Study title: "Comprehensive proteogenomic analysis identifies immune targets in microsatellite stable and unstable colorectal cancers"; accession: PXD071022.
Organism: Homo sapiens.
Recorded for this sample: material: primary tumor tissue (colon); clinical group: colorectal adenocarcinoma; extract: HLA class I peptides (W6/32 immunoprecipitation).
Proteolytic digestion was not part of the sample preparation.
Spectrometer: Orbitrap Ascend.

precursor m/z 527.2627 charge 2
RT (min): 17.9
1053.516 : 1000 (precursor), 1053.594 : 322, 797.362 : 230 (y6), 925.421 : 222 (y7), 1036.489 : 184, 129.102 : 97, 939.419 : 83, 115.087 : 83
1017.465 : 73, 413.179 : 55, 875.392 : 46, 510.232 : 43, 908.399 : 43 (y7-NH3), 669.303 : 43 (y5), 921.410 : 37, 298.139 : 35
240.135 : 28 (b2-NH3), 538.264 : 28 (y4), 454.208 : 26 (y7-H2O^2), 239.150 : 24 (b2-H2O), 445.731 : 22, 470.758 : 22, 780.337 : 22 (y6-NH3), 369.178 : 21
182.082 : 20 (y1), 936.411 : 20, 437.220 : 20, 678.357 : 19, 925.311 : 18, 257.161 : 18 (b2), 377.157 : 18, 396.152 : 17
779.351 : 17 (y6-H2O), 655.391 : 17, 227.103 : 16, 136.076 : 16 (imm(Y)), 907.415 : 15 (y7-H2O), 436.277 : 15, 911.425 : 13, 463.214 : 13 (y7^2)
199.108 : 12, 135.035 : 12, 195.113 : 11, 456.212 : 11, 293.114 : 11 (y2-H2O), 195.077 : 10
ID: KQQMAREY 99%
Calculated mass: 1052.5073 Da
Bond coverage: 5 of 7
Protein match: 14-3-3 protein zeta/delta (YWHAZ, P63104)
Protein's organism: Homo sapiens
Observed mass: 1052.511 Da
Stretches of unproven order: A5-E7